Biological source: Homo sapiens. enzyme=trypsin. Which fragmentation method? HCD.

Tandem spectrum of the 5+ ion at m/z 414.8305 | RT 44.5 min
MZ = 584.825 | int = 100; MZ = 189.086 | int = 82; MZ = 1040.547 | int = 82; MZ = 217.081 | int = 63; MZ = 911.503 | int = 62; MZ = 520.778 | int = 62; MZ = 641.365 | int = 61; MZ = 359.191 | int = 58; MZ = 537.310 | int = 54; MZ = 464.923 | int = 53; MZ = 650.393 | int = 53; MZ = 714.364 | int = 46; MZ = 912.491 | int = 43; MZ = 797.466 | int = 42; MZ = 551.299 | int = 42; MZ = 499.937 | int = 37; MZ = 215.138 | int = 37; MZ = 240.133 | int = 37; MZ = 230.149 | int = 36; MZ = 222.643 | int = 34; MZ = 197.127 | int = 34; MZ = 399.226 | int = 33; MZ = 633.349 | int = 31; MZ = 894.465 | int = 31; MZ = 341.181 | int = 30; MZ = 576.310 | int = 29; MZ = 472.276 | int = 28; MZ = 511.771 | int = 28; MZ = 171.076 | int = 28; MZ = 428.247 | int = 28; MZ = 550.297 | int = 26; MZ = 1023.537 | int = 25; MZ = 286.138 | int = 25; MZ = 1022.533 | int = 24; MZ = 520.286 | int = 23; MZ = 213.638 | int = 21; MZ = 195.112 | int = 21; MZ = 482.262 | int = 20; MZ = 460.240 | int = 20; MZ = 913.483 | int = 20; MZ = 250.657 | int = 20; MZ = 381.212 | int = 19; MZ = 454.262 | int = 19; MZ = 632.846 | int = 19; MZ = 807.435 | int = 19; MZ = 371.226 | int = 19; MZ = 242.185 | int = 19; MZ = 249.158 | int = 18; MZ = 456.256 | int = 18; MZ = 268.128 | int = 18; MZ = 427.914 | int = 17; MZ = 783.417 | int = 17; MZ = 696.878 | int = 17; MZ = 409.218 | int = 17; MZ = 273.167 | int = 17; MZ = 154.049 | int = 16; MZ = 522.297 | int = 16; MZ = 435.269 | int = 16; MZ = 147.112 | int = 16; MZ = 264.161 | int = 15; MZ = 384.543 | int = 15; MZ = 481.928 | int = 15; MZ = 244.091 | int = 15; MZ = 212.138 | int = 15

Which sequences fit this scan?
{"TKELTSELKENFIRFSK": 0.99}

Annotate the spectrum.
147.11,y1
381.21,y3
537.31,y4
650.39,y5
797.47,y6
911.50,y7
456.26,y7^2+
1040.55,y8
520.78,y8^2+
584.83,y9^2+
641.37,y10^2+
427.91,y10^3+
499.94,y12^3+
230.15,b2
359.19,b3
472.28,b4
520.29,y4-NH3
1022.53,y8-H2O
511.77,y8-H2O^2+
576.31,y9-NH3^2+
696.88,y11-H2O^2+
212.14,b2-H2O
341.18,b3-H2O
454.26,b4-H2O
171.08,internal TS-H2O
189.09,internal TS
197.13,internal LT-H2O
215.14,internal LT
217.08,internal SE
242.19,internal LK
244.09,internal EN
371.23,internal KEL
1023.54,y8-H2O 13C

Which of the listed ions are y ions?
y1, y3, y4, y5, y6, y7, y8, y9, y10 and y12.

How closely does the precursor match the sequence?
Calculated m/z 414.8304 implies an error of +0.2 ppm.

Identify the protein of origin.
Neutrophil gelatinase-associated lipocalin (LCN2, P80188), residues 161 to 177.

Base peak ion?
The peak at m/z 584.825 is assigned to y9^2+, which represents the last 9 residues (KENFIRFSK), charge 2+.